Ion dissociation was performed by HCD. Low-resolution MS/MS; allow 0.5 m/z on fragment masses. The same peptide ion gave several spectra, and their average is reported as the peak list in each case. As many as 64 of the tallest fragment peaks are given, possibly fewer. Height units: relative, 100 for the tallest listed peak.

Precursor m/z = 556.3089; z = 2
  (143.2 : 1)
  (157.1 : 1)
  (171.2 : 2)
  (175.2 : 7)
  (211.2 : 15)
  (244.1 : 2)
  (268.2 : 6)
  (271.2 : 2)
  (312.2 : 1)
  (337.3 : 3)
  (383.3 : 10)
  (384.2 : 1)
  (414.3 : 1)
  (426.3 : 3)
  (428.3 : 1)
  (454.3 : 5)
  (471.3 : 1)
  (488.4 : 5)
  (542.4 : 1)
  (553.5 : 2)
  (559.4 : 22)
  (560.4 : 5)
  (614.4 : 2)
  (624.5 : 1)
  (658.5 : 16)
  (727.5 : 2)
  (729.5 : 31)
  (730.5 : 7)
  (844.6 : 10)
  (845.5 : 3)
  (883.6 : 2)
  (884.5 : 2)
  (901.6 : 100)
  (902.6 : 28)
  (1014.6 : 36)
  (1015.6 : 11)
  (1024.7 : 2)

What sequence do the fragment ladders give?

The precursor has m/z 556.3089 and charge 2+, which gives a neutral mass of 1110.603 Da.

Stepping through the y ions from the C-terminus, beginning from water plus a proton (19.018):
y1 175.2: +156.2 = R
y? 488.4: +313.2 = unidentified residues
y? 559.4: +71.0 = A
y? 658.5: +99.1 = V
y? 729.5: +71.0 = A
y? 844.6: +115.1 = D
y? 901.6: +57.0 = G
y? 1014.6: +113.0 = L/I
Final y -> MH+: 97.0 = P

b ions: N-terminus first, starting mass one proton (1.007):
b2 211.2: +210.2 = tentatively L/I + P, order unknown
b3 268.2: +57.0 = G
b4 383.3: +115.1 = D
b5 454.3: +71.0 = A

So far the sequence reads PLGDAVA<gap 313.2>R, with masses in place of the unread parts. Leu and Ile weigh the same, so both are written L.

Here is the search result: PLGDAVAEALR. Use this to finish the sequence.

313.2 = EAL (calculated 313.164)
The peptide's calculated mass is 1110.603 Da.

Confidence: almost certain
Peak labels: y(1) 175.2; y(4) 488.4; y(5) 559.4; y(6) 658.5; y(7) 729.5; y(8) 844.6; y(9) 901.6; y(10) 1014.6; b(2) 211.2; b(3) 268.2; b(4) 383.3; b(5) 454.3; y(9)-H2O 883.6; a(5) 426.3; b(4) 13C 384.2; y(5) 13C 560.4; y(7) 13C 730.5; y(8) 13C 845.5; y(9) 13C 902.6; y(10) 13C 1015.6